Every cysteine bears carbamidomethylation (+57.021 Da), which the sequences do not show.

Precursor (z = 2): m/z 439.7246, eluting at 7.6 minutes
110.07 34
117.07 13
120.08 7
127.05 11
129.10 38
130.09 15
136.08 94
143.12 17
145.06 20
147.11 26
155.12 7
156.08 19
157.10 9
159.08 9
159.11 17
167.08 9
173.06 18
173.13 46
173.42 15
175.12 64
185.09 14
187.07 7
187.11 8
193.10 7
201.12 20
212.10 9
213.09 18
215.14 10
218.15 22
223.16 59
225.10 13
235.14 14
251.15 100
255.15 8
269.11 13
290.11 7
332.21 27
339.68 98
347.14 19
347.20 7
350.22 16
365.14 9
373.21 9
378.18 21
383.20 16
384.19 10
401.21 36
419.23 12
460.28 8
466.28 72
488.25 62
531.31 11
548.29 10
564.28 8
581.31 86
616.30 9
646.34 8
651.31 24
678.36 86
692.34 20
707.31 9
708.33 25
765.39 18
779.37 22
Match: VSGSGICAK
Confidence: strong, 90%
Alternative assignments: none
Calculated monoisotopic mass: 877.4328 Da; Mass error: +2.2 ppm; Share of listed intensity explained: 14%; Cleavages seen: 6 of 8; Order taken from the database: G3-S4, G5-I6
Fragment ions:
y1-18	129.10
y1-17	130.09
y1	147.11
a2	159.11
b2	187.11
y2-17	201.12
y2	218.15
y3	378.18
y5	548.29
y7	692.34
y8	779.37

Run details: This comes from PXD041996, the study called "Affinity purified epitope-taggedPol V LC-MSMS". Taxonomy: Arabidopsis thaliana. Sample details: strain: T87 cell line; material: cultured cells; genotype: stably expressing 3xFLAG-10xHis-NRPE1 and GFP; extract: anti-FLAG affinity purified Pol V complex; medium: JPL3 medium. Digestion of the proteins employed trypsin. Mass spectrometer: Q Exactive. Fragmentation method: HCD.